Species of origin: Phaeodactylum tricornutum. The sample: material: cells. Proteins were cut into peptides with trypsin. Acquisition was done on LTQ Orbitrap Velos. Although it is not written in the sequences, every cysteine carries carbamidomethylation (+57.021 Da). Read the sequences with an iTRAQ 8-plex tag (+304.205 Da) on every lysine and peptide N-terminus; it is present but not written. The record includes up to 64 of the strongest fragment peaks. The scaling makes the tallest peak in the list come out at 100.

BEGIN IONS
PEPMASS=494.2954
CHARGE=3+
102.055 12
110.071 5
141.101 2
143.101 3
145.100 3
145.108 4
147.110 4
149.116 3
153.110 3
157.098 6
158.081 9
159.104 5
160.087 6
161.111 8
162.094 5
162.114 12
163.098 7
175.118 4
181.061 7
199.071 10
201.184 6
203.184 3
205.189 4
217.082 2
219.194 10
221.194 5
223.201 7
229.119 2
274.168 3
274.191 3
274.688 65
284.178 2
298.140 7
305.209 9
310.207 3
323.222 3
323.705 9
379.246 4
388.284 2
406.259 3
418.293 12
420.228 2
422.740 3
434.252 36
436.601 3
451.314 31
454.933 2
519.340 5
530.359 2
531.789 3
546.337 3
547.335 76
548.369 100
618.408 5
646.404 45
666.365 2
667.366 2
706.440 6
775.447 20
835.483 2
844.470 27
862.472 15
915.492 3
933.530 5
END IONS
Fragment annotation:
* 451.314 = y1 +K
* 548.369 = y2 +P
* 274.688 = y2++
* 310.207 = y3++ +A
* 706.440 = y4 +S
* 835.483 = y5 +E
* 434.252 = b1 +E
* 547.335 = b2 +L
* 646.404 = b3 +V
* 775.447 = b4 +E
* 862.472 = b5 +S
* 933.530 = b6 +A
* 530.359 = y2-H2O
* 844.470 = b5-H2O
* 915.492 = b6-H2O
* 406.259 = a1
* 519.340 = a2
* 618.408 = a3
* 199.071 = ES-H2O internal
* 217.082 = ES internal
* 229.119 = VE internal
* 102.055 = imm. E
* 305.209 = intact tag
Leading candidate: ELVESAPK
Assignment confidence: 99%
Modified residues: only the fixed ones; Molecular formula: C52[13C]14H113N15[15N]2O20; Calculated monoisotopic mass: 1479.8758 Da; Backbone bonds with an ion: 7 of 7; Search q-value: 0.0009